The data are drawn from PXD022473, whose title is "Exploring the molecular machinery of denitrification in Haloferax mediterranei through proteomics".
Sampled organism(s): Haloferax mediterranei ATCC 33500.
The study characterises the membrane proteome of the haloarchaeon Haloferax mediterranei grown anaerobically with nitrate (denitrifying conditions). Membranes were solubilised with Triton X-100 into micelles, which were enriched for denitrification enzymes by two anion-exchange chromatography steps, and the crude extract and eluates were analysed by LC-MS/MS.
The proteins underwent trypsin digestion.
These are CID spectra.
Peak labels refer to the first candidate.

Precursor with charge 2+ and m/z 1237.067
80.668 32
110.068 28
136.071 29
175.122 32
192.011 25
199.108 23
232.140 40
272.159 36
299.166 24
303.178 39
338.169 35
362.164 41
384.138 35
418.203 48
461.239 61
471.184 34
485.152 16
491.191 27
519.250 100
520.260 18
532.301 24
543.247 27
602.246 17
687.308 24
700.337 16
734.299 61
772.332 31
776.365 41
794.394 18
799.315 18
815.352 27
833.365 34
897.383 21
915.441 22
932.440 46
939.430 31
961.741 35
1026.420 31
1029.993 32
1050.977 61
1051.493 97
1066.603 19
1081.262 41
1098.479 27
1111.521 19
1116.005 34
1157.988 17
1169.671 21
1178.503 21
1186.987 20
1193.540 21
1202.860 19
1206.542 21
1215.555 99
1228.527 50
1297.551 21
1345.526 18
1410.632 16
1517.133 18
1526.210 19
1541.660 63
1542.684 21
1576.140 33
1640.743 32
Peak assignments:
232.140: y2
303.178: y3
418.203: y4
461.239: int(PTYV)
519.250: y5
734.299: b6
776.365: y7
815.352: b7-H2O
833.365: b7
932.440: b8
939.430: y8
1050.977: y18²⁺
1228.527: p-NH3²⁺
1410.632: y12
1541.660: y13
1640.743: y14
Rank 1: NEEPTYVVMNGEK[Carbamyl]YAWTDAGR
Est. probability: 80%
Precursor neutral mass: 2472.119 Da